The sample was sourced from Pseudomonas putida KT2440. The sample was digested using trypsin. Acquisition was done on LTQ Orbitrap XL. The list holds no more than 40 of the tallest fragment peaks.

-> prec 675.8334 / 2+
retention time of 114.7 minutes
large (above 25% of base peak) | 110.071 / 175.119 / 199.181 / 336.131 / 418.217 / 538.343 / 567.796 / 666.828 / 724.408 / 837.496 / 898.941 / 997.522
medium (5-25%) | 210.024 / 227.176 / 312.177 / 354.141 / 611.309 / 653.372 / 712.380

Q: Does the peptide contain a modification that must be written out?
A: Yes: carbamidomethylation on C4.

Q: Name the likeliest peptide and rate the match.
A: ESHC(cam)LADLLHR
Confidence: 0.99

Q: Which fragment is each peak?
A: 110.07 -> immonium H; 175.12 -> y(1); 199.18 -> int. LL-28; 227.18 -> int. LL; 312.18 -> y(2); 336.13 -> b(3)-18; 354.14 -> b(3); 538.34 -> y(4); 567.80 -> y(9)^2; 611.31 -> y(10)^2; 653.37 -> y(5); 666.83 -> parent-18^2; 724.41 -> y(6); 837.50 -> y(7); 997.52 -> y(8)